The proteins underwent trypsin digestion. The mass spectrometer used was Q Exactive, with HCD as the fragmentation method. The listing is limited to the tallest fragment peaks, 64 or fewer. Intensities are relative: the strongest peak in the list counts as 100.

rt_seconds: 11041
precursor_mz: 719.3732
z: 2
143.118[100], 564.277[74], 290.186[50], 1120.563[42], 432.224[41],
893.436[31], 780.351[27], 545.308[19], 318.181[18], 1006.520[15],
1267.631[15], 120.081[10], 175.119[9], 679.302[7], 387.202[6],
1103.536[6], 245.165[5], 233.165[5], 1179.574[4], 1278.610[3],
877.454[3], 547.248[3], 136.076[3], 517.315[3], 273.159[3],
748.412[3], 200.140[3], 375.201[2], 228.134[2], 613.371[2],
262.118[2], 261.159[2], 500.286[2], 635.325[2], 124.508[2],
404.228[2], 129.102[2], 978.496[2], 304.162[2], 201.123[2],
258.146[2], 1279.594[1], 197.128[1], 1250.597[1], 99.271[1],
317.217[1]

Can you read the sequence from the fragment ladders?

The precursor at m/z 719.3732, charge 2+, has a neutral mass of 1436.732 Da.

y-ion series, C-terminus onward, starting at 19.018 (water plus a proton):
y1 175.119: +156.101 = R
y2 304.162: +129.043 = E
y4 564.277: +260.115 = a gap, perhaps L/I + M(+15.99), or P + Y
y5 679.302: +115.025 = D
y6 780.351: +101.049 = T
y7 893.436: +113.085 = L/I
y8 1006.520: +113.084 = L/I
y9 1120.563: +114.043 = N
y10 1267.631: +147.068 = F
Taking the last y ion from MH+ leaves 170.11 = L/I with the terminal +57.02

b ladder, starting at 1.007 for a proton, read from the N-terminus:
b ion 318.181: +317.174 = residues left unassigned
b ion 432.224: +114.043 = N
b ion 545.308: +113.084 = L/I

So far the sequence reads [+57.0215]-LFNLLTD{260.115}ER, with masses in place of the unread parts. Leu and Ile weigh the same, so both are written L.

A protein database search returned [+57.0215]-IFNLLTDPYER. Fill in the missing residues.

PY accounts for the 260.115 gap (calc. 260.116).
Its calculated mass is 1436.730 Da, and the precursor gives 1436.732.

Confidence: highly likely, 85%
Explained peaks: 120.081 immonium F; 136.076 immonium Y; 143.118 a1+; 175.119 y1+; 200.140 internal NL-CO; 228.134 internal NL; 262.118 internal FN; 290.186 a2+; 304.162 y2+; 318.181 b2+; 375.201 internal FNL; 404.228 a3+; 432.224 b3+; 517.315 a4+; 545.308 b4+; 547.248 y4-NH3+; 564.277 y4+; 679.302 y5+; 780.351 y6+; 893.436 y7+; 1006.520 y8+; 1103.536 y9-NH3+; 1120.563 y9+; 1250.597 y10-NH3+; 1267.631 y10+